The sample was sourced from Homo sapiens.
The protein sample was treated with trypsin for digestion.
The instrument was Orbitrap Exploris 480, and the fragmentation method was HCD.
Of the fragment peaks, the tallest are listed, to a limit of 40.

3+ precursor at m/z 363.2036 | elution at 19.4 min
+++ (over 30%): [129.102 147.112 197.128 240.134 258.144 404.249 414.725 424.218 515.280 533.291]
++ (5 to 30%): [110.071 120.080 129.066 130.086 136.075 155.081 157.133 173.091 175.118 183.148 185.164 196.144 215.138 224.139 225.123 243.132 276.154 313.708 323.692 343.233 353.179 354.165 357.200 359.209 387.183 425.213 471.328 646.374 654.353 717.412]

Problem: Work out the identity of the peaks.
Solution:
m/z 147.112: y1 +K
m/z 276.154: y2 +E
m/z 404.249: y3 +K
m/z 533.291: y4 +E
m/z 646.374: y5 +L
m/z 323.692: y5^2
m/z 717.412: y6 +A
m/z 359.209: y6^2
m/z 129.102: y1-H2O
m/z 130.086: y1-NH3
m/z 258.144: y2-H2O
m/z 515.280: y4-H2O
m/z 414.725: y7-H2O^2
m/z 224.139: b2-H2O
m/z 225.123: b2-NH3
m/z 353.179: b3-H2O
m/z 354.165: b3-NH3
m/z 424.218: b4-H2O
m/z 357.200: parent-H2O^3
m/z 215.138: int. LE-CO
m/z 243.132: int. LE

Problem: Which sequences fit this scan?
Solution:
1. QLEALEKEK [99%]